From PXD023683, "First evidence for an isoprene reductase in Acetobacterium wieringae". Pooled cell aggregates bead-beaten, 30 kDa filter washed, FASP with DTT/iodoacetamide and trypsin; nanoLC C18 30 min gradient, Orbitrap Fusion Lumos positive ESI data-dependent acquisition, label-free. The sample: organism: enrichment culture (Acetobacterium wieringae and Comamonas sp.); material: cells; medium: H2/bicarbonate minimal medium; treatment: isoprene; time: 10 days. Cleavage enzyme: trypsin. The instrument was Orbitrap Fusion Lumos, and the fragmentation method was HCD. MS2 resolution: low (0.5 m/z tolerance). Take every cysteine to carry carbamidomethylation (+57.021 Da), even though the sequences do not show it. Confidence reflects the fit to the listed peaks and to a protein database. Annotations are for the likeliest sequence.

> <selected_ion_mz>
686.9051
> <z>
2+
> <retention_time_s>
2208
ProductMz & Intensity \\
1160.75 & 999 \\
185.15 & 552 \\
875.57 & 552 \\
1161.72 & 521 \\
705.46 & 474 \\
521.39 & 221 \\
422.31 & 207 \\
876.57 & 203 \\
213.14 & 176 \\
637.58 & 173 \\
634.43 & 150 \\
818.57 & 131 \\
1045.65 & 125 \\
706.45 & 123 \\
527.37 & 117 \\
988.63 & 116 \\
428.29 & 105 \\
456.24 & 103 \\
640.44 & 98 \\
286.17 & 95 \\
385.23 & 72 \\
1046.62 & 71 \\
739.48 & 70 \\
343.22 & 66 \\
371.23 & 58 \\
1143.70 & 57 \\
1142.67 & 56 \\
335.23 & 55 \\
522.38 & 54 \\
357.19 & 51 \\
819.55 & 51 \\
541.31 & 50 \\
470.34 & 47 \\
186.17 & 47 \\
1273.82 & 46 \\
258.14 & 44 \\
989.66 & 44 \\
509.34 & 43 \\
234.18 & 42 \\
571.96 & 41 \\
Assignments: 185.15 (a(2)), 213.14 (b(2)), 234.18 (y(2)), 335.23 (y(3)), 357.19 (a(4)), 385.23 (b(4)), 422.31 (y(4)), 470.34 (a(5)), 521.39 (y(5)), 522.38 (y(5) isotope), 527.37 (a(6)), 571.96 (y(12)-H2O^2+), 634.43 (y(6)), 637.58 (y(13)^2+), 640.44 (a(7)), 705.46 (y(7)), 706.45 (y(7) isotope), 739.48 (b(8)), 818.57 (y(8)), 819.55 (y(8) isotope), 875.57 (y(9)), 876.57 (y(9) isotope), 988.63 (y(10)), 989.66 (y(10) isotope), 1045.65 (y(11)), 1046.62 (y(11) isotope), 1142.67 (y(12)-H2O), 1143.70 (y(12)-NH3), 1160.75 (y(12)), 1161.72 (y(12) isotope), 1273.82 (y(13))
Proposed peptides:
1. VLN[+0.9840]GLGIAIVSTSK, very strong, 99%
PTMs: deamidation on N3; Chemical formula: C61H109N15O20; Error: -1.2 ppm; Bonds covered: 12 of 13; Stretches of unproven order: S13-K14